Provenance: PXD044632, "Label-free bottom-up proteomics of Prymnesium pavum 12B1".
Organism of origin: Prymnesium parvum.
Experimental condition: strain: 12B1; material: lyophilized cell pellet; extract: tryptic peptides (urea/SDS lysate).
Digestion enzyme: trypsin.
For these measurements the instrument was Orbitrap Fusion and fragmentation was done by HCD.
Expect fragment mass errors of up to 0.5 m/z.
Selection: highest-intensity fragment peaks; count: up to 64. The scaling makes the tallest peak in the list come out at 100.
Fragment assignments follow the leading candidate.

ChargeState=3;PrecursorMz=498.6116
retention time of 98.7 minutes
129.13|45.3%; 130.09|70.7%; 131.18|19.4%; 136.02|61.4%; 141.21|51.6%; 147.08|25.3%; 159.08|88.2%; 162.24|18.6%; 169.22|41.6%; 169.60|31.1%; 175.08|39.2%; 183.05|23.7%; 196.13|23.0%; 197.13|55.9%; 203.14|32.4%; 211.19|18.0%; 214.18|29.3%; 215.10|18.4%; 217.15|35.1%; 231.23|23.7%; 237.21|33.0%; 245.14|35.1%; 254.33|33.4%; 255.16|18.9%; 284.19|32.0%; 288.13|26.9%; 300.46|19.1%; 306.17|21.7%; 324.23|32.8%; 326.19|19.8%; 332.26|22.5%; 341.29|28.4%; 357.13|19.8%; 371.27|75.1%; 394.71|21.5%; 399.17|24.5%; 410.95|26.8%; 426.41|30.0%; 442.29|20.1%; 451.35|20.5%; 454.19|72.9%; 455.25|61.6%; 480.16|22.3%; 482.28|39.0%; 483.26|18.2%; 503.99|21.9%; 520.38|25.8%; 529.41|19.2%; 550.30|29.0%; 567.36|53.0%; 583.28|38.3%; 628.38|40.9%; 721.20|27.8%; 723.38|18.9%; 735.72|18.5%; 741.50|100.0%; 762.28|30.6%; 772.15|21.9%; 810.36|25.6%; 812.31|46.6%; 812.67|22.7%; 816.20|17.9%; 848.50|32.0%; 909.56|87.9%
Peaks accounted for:
147.08,y1
284.19,y2
371.27,y3
442.29,y4
628.38,y5
741.50,y6
909.56,y8
341.29,b3
129.13,y1-H2O
567.36,b5-H2O
214.18,a2
159.08,imm W
Likeliest peptide: QLVMLPALWASHK (high, 99%)
PTMs: none; Molecular formula: C70H112N18O16S; Mass error: -6.3 ppm; Explained intensity: 28%; Backbone bonds with an ion: 8 of 12; Taxon: Prymnesium parvum; Precursor neutral mass: 1492.813 Da; Order not fixed by the main ion series: Q1-V3, M4-L5, P6-A7